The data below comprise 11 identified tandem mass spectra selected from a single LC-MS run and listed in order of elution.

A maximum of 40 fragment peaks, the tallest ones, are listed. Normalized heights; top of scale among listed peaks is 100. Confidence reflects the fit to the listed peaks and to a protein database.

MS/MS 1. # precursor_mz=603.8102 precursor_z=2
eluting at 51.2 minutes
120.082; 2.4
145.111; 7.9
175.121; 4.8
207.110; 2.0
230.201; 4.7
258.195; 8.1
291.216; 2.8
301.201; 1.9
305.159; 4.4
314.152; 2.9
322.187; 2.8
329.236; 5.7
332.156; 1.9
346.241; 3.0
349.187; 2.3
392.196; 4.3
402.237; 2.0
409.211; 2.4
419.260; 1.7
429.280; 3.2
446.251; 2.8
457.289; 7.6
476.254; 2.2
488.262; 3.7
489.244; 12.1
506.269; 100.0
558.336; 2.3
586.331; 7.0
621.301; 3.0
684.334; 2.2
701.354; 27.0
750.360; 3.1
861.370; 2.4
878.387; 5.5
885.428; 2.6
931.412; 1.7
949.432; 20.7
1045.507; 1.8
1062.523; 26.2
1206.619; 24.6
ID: [iTRAQ4plex]-LAQEDPSFR
Certainty: 99%
Formula: C50[13C]3H83N14[15N]O17
Intensity explained: 82%
Organism: Acidithiobacillus ferrooxidans
Observed mass: 1205.606 Da
Stretches of unproven order: none
Peaks accounted for:
y1+ 175.121
y2+ 322.187
y3+ 409.211
y4+ 506.269
y5+ 621.301
y7+ 878.387
y8+ 949.432
b1+ 258.195
b2+ 329.236
b3+ 457.289
b4+ 586.331
b5+ 701.354
b7+ 885.428
y2-NH3+ 305.159
y3-NH3+ 392.196
y4-H2O+ 488.262
y4-NH3+ 489.244
y7-NH3+ 861.370
y8-H2O+ 931.412
b5-NH3+ 684.334
a1+ 230.201
a4+ 558.336
precursor+ 1206.619
F immonium 120.082
tag ion 145.111

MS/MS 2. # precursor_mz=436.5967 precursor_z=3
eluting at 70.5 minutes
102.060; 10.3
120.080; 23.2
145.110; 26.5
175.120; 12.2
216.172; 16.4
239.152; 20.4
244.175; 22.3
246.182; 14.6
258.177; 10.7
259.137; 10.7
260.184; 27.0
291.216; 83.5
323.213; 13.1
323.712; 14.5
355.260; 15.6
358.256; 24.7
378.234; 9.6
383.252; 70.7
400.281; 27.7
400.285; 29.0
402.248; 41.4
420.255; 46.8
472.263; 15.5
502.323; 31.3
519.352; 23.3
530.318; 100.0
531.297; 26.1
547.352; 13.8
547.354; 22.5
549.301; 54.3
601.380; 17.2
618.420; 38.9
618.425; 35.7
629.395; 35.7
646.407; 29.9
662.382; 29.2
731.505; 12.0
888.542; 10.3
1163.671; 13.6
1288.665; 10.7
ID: [iTRAQ4plex]-VRFVLEEK[iTRAQ4plex]
Certainty: 99%
Formula: C55[13C]6H102N14[15N]2O15
Intensity explained: 66%
Observed mass: 1306.768 Da
Stretches of unproven order: none
Peaks accounted for:
y1+ 291.216
y2+ 420.255
y3+ 549.301
y4+ 662.382
b1+ 244.175
b2+ 400.281
b3+ 547.352
b4+ 646.407
b4++ 323.712
b6+ 888.542
y2-H2O+ 402.248
y3-H2O+ 531.297
b2-NH3+ 383.252
b3-NH3+ 530.318
b4-NH3+ 629.395
a3+ 519.352
a4+ 618.420
F immonium 120.080
tag ion 145.110

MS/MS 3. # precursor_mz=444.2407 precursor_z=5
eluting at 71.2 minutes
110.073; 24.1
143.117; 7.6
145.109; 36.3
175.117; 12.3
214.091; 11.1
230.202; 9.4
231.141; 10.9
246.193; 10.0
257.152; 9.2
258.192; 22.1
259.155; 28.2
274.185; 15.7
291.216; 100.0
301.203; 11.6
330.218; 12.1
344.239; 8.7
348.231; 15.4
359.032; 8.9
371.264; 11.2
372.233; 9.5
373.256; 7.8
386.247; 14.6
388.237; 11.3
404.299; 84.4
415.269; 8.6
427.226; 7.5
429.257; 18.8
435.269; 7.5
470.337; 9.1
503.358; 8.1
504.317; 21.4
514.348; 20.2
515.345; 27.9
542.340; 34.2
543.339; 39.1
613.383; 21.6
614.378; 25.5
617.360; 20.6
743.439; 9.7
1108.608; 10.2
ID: [iTRAQ4plex]-NIGIMAHIDAGK[iTRAQ4plex]TTTTER
Certainty: 90%
Formula: C88[13C]6H161N27[15N]2O30S
Intensity explained: 26%
Organism: Acidithiobacillus ferrooxidans
Observed mass: 2216.167 Da
Stretches of unproven order: M5-D9, A10-E17
Peaks accounted for:
y1+ 175.117
y9+ 1108.608
b1+ 259.155
b2+ 372.233
b3+ 429.257
b4+ 542.340
a2+ 344.239
a4+ 514.348
H immonium 110.073
tag ion 145.109

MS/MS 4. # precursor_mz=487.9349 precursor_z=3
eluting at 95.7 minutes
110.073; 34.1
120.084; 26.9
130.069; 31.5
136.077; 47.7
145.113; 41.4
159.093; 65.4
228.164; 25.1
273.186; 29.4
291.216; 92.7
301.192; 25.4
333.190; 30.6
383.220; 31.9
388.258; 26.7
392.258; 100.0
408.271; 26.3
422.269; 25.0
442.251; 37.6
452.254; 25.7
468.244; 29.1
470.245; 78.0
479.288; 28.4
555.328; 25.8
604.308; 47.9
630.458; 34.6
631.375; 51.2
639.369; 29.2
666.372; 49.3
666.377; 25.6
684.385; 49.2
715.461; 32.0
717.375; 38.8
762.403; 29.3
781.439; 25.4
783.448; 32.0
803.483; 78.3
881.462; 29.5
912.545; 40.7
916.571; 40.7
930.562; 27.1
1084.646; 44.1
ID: [iTRAQ4plex]-TSHITVVVAEVY
Certainty: 90%
Formula: C64[13C]3H108N15[15N]O20
Intensity explained: 25%
Organism: Acidithiobacillus ferrooxidans
Observed mass: 1460.783 Da
Stretches of unproven order: T1-S2, I4-T5, V7-Y12
Peaks accounted for:
b2+ 333.190
b3+ 470.245
b5+ 684.385
b6+ 783.448
b5-H2O+ 666.372
b6-H2O++ 383.220
a3+ 442.251
H immonium 110.073
Y immonium 136.077

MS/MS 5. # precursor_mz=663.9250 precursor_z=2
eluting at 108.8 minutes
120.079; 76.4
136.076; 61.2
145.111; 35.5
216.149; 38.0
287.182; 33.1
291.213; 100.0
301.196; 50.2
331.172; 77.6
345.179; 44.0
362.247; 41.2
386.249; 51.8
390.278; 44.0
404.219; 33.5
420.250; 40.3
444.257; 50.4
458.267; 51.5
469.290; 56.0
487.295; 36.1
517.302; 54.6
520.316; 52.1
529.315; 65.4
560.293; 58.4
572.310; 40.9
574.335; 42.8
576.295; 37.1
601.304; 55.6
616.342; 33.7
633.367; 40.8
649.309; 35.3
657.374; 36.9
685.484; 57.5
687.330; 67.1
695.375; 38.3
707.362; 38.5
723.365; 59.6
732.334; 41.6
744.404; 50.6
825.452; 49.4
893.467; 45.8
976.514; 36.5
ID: [iTRAQ4plex]-AELALPVVVK[iTRAQ4plex]
Certainty: 99%
Formula: C57[13C]6H111N13[15N]2O15
Intensity explained: 20%
Organism: Acidithiobacillus ferrooxidans
Observed mass: 1325.835 Da
Stretches of unproven order: E2-L3, P6-V8
Peaks accounted for:
y1+ 291.213
y2+ 390.278
y5+ 685.484
b1+ 216.149
b3+ 458.267
b4+ 529.315
tag ion 145.111

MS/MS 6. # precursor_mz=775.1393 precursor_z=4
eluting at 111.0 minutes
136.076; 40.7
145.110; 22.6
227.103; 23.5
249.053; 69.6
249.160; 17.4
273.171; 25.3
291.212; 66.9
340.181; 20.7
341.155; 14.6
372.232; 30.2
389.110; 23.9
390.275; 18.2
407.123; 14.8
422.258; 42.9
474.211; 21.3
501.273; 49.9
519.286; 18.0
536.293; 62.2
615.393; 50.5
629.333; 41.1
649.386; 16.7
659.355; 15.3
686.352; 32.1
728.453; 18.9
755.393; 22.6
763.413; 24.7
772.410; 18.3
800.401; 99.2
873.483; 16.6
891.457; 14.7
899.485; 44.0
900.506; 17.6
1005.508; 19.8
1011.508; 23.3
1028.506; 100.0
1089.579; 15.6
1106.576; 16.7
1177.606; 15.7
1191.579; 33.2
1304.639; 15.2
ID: [iTRAQ4plex]-QVEQGNVEYLYNPELATNQNINMK[iTRAQ4plex]
Certainty: 99%
Formula: C129[13C]6H213N35[15N]2O44S
Intensity explained: 66%
Organism: Acidithiobacillus ferrooxidans
Observed mass: 3096.528 Da
Stretches of unproven order: Y11-L15, N18-Q19
Peaks accounted for:
y1+ 291.212
y2+ 422.258
y3+ 536.293
y4+ 649.386
y5+ 763.413
y7+ 1005.508
y8+ 1106.576
y9+ 1177.606
b1+ 273.171
b2+ 372.232
b3+ 501.273
b4+ 629.333
b5+ 686.352
b6+ 800.401
b7+ 899.485
b8+ 1028.506
b9+ 1191.579
b10+ 1304.639
int(PE) 227.103
Y immonium 136.076
tag ion 145.110

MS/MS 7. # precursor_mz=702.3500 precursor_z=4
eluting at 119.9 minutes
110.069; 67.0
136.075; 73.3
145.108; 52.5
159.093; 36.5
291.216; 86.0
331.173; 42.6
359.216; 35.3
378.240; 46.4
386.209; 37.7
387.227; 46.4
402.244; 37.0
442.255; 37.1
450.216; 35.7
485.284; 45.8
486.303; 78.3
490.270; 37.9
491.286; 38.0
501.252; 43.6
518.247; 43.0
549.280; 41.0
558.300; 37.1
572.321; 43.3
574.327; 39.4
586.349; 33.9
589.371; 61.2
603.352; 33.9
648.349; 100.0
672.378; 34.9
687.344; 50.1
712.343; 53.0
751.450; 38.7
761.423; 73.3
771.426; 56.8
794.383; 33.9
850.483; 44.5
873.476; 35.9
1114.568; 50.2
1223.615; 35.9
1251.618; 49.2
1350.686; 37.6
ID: [iTRAQ4plex]-ITMLSASHEHVYQPGWLYVAM[Oxidation]GR
Certainty: 90%
Formula: C124[13C]3H192N33[15N]O34S2
Intensity explained: 39%
Organism: Acidithiobacillus ferrooxidans
Observed mass: 2805.371 Da
Stretches of unproven order: I1-A6, S7-E9, Y12-L17, A20-R23
Peaks accounted for:
y4+ 450.216
y5+ 549.280
y6+ 712.343
b6+ 761.423
b9+ 1114.568
b10+ 1251.618
b11+ 1350.686
y5-CH4SO+ 485.284
y6-CH4SO+ 648.349
b5-H2O+ 672.378
H immonium 110.069
Y immonium 136.075
W immonium 159.093
tag ion 145.108

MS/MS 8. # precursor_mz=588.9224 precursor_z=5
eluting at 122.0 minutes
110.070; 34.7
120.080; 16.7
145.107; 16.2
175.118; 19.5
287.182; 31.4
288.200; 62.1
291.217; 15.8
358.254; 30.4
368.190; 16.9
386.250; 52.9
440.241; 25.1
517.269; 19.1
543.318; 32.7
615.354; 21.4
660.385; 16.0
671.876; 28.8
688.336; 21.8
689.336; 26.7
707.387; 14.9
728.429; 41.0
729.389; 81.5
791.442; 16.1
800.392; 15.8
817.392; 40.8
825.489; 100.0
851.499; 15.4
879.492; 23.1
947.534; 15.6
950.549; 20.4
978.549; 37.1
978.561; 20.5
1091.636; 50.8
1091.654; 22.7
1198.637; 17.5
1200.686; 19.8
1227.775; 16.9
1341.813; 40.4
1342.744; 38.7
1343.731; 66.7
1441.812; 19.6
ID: [iTRAQ4plex]-FGSGNK[iTRAQ4plex]VLHNVVGGSIGVLEGNGGDLR
Certainty: 90%
Formula: C122[13C]6H210N38[15N]2O39
Intensity explained: 33%
Organism: Acidithiobacillus ferrooxidans
Observed mass: 2939.576 Da
Stretches of unproven order: F1-K6, H9-N10, V12-E20, G21-N22, G23-D25
Peaks accounted for:
y1+ 175.118
y2+ 288.200
y5+ 517.269
y7+ 688.336
b6+ 879.492
b7+ 978.561
b8+ 1091.636
b10+ 1342.744
b10++ 671.876
b11+ 1441.812
b17-H2O++ 947.534
a6+ 851.499
H immonium 110.070
F immonium 120.080
tag ion 145.107

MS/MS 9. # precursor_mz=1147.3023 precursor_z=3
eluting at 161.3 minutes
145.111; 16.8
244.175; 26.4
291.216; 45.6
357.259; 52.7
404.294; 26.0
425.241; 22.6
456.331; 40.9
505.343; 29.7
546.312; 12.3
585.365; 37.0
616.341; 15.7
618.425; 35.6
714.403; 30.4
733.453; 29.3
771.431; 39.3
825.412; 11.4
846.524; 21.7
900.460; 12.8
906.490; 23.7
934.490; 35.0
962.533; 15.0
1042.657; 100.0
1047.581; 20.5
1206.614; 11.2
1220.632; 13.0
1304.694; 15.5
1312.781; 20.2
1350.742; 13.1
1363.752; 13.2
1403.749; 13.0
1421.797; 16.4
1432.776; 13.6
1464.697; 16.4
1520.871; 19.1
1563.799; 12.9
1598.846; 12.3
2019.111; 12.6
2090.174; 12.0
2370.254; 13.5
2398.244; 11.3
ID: [iTRAQ4plex]-VLVEEGYIQEVK[iTRAQ4plex]EDVANGHPVLDLTLK[iTRAQ4plex]
Certainty: 99%
Formula: C147[13C]9H255N36[15N]3O47
Intensity explained: 74%
Organism: Acidithiobacillus ferrooxidans
Observed mass: 3438.885 Da
Stretches of unproven order: Q9-E10, K12-D14, A16-H19, P20-V21
Peaks accounted for:
y1+ 291.216
y2+ 404.294
y3+ 505.343
y4+ 618.425
y5+ 733.453
y6+ 846.524
y8+ 1042.657
y12+ 1421.797
y13+ 1520.871
y22++ 1363.752
y26++ 1598.846
b1+ 244.175
b2+ 357.259
b3+ 456.331
b4+ 585.365
b5+ 714.403
b6+ 771.431
b7+ 934.490
b8+ 1047.581
b10+ 1304.694
b11+ 1403.749
b15+ 2019.111
b19+ 2398.244
int(VK[iTRAQ4plex]ED) 616.341

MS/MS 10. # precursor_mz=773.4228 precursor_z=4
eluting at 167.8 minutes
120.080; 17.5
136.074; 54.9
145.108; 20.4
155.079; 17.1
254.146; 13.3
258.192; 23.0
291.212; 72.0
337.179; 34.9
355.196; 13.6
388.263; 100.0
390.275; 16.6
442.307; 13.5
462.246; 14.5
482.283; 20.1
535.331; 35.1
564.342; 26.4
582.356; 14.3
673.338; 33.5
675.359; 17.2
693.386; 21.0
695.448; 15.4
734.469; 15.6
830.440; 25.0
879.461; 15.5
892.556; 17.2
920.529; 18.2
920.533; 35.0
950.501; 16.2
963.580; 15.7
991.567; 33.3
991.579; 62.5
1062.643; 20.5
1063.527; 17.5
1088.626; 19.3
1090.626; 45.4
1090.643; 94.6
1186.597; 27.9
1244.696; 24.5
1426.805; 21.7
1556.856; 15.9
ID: [iTRAQ4plex]-LIPNLHVWRPADAVETAIAWESSVK[iTRAQ4plex]
Certainty: 90%
Formula: C137[13C]6H224N36[15N]2O38
Intensity explained: 21%
Observed mass: 3089.662 Da
Stretches of unproven order: I2-L5, H6-D12, A13-I18
Peaks accounted for:
y1+ 291.212
y2+ 390.275
y4+ 564.342
y5+ 693.386
y6+ 879.461
y7+ 950.501
b1+ 258.192
b5+ 695.448
b12+ 1556.856
tag ion 145.108

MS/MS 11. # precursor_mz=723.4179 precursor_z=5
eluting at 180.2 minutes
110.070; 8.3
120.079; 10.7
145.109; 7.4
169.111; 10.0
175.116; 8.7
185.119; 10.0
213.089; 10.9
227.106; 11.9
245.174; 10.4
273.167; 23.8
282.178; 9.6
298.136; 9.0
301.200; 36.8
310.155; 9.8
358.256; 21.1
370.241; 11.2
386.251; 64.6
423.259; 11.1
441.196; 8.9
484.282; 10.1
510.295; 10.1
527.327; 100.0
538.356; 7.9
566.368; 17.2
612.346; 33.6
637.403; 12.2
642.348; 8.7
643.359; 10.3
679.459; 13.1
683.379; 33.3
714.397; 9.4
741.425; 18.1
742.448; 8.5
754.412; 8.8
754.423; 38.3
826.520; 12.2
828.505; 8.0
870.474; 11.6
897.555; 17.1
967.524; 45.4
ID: [iTRAQ4plex]-GAIPEAALSTLAPK[iTRAQ4plex]PVIFALANPDPEVDPALAR
Certainty: 90%
Formula: C160[13C]6H270N40[15N]2O47
Intensity explained: 67%
Organism: Acidithiobacillus ferrooxidans
Observed mass: 3612.053 Da
Stretches of unproven order: G1-A2, P4-E5, L8-D24, P29-A32
Peaks accounted for:
y1+ 175.116
y5+ 527.327
y6+ 642.348
y7+ 741.425
y8+ 870.474
y9+ 967.524
b2+ 273.167
b3+ 386.251
b5+ 612.346
b6+ 683.379
b7+ 754.423
y5-NH3+ 510.295
a2+ 245.174
a3+ 358.256
int(PD) 213.089
int(AIP) 282.178
int(DPEV) 441.196
int(PK[iTRAQ4plex]PVI) 679.459
F immonium 120.079
tag ion 145.109

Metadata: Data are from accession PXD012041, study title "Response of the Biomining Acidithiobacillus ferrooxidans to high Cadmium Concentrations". This sample is of Acidithiobacillus ferrooxidans ATCC 53993 origin. The study asks how the biomining acidophile Acidithiobacillus ferrooxidans ATCC 53993 copes with high cadmium concentrations. Cells grown without cadmium, cells adapted to 100 mM CdSO4 and cells given a 60 min shock in 75 mM CdSO4 were compared by iTRAQ 4-plex quantitative proteomics. The three labelled samples were pooled into one mix, which was injected three times as technical replicates. Cells washed, sonicated; proteins precipitated, reduced (TCEP), alkylated (MMTS), trypsin-digested, iTRAQ 4-plex labelled (114 control, 115 adapted 100 mM CdSO4, 116 75 mM CdSO4 shock), pooled; nanoLC C18 250 min gradient, TripleTOF 5600 IDA. Sample conditions: strain: ATCC 53993; material: cells; itraq mix: control (114), adapted to 100 mM CdSO4 (115), 60 min shock in 75 mM CdSO4 (116). Proteins were subjected to digestion with trypsin. The mass spectrometer used for acquisition was TripleTOF 5600.